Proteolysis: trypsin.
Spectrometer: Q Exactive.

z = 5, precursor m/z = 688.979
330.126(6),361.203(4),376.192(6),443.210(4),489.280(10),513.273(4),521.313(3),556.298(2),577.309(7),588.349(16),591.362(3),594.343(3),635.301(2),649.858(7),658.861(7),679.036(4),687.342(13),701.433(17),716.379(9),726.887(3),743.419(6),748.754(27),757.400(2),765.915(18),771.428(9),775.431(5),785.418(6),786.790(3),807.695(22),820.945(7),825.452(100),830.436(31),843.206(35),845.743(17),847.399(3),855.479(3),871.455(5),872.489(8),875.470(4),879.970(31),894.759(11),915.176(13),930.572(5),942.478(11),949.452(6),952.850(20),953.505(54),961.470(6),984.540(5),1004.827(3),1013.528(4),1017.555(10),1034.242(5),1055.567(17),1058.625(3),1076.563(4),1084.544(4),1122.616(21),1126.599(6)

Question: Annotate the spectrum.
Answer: 376.192 -> y3 | 489.280 -> y4 | 588.349 -> y5 | 701.433 -> y6 | 930.572 -> y8 | 1058.625 -> y9 | 594.343 -> y10++ | 658.861 -> y11++ | 716.379 -> y12++ | 765.915 -> y13++ | 830.436 -> y14++ | 879.970 -> y15++ | 953.505 -> y16++ | 1017.555 -> y17++ | 1122.616 -> y19++ | 748.754 -> y19+++ | 915.176 -> y23+++ | 952.850 -> y24+++ | 1084.544 -> b10 | 871.455 -> b23+++ | 521.313 -> y9-NH3++ | 649.858 -> y11-H2O++ | 757.400 -> y13-NH3++

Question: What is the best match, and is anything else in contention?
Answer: AAAEELLEKEIPLKFVEVDEEQTKLVLSNR
Probability: 0.99
Other candidates: none

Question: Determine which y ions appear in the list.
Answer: y3, y4, y5, y6, y8, y9, y10, y11, y12, y13, y14, y15, y16, y17, y19, y23 and y24.

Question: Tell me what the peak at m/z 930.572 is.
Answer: mz=930.572; ion=y8; description=the last 8 residues (TKLVLSNR), charge 1+